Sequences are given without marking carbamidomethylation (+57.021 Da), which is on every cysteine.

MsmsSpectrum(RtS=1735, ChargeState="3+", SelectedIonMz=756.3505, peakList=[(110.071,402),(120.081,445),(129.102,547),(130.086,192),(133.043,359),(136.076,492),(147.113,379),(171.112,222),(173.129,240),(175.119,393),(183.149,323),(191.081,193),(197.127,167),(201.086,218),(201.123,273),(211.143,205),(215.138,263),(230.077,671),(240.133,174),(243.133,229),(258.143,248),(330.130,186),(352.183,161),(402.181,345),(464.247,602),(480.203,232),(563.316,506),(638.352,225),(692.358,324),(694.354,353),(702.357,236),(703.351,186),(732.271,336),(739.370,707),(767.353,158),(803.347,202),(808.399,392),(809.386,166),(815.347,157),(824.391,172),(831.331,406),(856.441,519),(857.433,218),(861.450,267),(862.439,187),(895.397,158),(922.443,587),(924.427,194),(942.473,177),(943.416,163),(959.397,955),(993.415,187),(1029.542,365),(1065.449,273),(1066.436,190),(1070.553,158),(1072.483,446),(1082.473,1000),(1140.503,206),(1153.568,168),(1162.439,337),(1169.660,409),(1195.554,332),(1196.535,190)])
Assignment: AFHDM(ox)GGVQLICNNMVTSTR, near certain, 99%
PTMs: oxidation on M5; Formula: C93H151N29O31S3; Monoisotopic mass: 2266.0293 Da; Precursor error: +0.2 ppm; Share of listed intensity explained: 40%; Bond coverage: 11 of 19; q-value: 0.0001; Precursor neutral mass: 2266.030 Da
Peak identities: {"y9": 1082.47, "b9": 959.40, "y4": 464.25, "y8": 922.44, "y5": 563.32, "b10": 1072.48, "imm. F": 120.08, "b8": 831.33, "imm. H": 110.07, "y1": 175.12, "y7": 808.40, "imm. C(cam)": 133.04, "y6": 694.35, "b7": 732.27, "y10": 1195.55, "y9-NH3": 1065.45, "b9 2+": 480.20, "a8": 803.35}

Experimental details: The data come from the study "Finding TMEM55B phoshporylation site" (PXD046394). Sample source (organism): Homo sapiens. Experimental condition: strain: U2OS; material: cells; genotype: TMEM55B wild type-GFP expression (adenovirus); extract: GFP pull-down, gel band, chymotrypsin digest. Mass spectrometer Orbitrap Fusion Lumos, fragmentation HCD.